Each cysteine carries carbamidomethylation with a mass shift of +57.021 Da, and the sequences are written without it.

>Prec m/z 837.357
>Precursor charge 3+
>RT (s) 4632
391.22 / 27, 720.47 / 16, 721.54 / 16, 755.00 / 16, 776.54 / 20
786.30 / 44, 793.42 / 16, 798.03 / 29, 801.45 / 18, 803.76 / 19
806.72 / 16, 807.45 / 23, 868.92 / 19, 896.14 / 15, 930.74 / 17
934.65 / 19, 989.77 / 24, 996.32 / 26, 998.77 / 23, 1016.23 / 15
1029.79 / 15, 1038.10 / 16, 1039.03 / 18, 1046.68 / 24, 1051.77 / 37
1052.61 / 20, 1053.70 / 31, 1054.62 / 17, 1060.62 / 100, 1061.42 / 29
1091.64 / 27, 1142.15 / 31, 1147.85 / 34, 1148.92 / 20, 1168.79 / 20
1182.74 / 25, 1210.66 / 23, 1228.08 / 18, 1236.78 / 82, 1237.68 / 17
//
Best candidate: TNNGQQMGQTGSSQGFESLEPFK, carrying a calcium ion in place of two protons (+37.947 Da) at an undetermined site (tentative, 40%)
Peak labels: y3 391.22, y6 720.47, y14++ 776.54, y16++ 868.92, b17++ 896.14, b18-H2O++ 930.74, y17++ 934.65, y18-H2O++ 989.77, b19++ 996.32, y18++ 998.77, b20-H2O++ 1051.77, y19-H2O++ 1053.70, b10 or b20++ 1060.62, y9 1091.64, y21++ 1147.85, b22++ 1182.74

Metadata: Organisms in this study: Mesomycoplasma hyopneumoniae 232 and Mycoplasma feriruminatoris. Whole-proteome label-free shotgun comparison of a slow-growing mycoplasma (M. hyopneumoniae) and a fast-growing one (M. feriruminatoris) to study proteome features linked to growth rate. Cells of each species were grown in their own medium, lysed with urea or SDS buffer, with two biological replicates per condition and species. The proteins were cleaved with trypsin. Spectra from LTQ Orbitrap Velos, fragmentation method CID. Fragment tolerance: 0.5 m/z.